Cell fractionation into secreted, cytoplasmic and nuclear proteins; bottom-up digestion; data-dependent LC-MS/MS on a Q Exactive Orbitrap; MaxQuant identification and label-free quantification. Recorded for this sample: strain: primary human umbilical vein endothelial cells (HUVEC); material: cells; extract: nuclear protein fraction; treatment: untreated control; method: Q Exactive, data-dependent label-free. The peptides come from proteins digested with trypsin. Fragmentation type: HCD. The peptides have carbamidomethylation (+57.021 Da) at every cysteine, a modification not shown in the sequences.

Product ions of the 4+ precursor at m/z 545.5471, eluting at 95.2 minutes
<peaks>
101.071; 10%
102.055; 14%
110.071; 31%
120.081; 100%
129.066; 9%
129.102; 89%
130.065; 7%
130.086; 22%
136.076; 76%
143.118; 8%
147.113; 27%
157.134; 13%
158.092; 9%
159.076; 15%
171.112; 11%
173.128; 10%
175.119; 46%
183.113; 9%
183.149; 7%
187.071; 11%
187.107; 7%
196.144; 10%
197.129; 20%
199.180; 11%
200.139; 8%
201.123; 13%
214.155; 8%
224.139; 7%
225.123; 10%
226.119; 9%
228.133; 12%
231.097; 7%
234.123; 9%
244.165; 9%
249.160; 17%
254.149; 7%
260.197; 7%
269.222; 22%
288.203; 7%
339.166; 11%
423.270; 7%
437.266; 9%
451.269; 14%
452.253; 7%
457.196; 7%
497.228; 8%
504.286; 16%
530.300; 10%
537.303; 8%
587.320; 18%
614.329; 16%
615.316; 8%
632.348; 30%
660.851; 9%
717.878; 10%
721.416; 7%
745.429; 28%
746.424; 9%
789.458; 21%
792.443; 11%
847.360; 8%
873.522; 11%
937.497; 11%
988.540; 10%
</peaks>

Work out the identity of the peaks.
101.071 a1, 120.081 immonium F, 136.076 immonium Y, 143.118 internal LG-CO, 158.092 y1-NH3, 159.076 internal AD-CO, 171.112 internal LG, 175.119 y1, 187.071 internal AD, 200.139 internal IN-CO, 214.155 a2, 224.139 b2-H2O, 225.123 b2-NH3, 228.133 internal IN, 339.166 b4-NH3, 437.266 y7²⁺, 451.269 b5-H2O, 452.253 b5-NH3, 504.286 y4, 530.300 y9²⁺, 587.320 y10²⁺, 614.329 b6-H2O, 615.316 b6-NH3, 632.348 b6, 660.851 y11²⁺, 717.878 b13²⁺, 745.429 b7, 873.522 y7, 988.540 y8

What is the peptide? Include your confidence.
QLGGLYINFNADKLQSNKR 99%

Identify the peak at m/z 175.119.
The annotation at m/z 175.119 is y1, which stands for the last residue (R), charge 1+.

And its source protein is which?
Deoxynucleotidyltransferase terminal-interacting protein 2 (DNTTIP2, Q5QJE6), residues 572 to 590.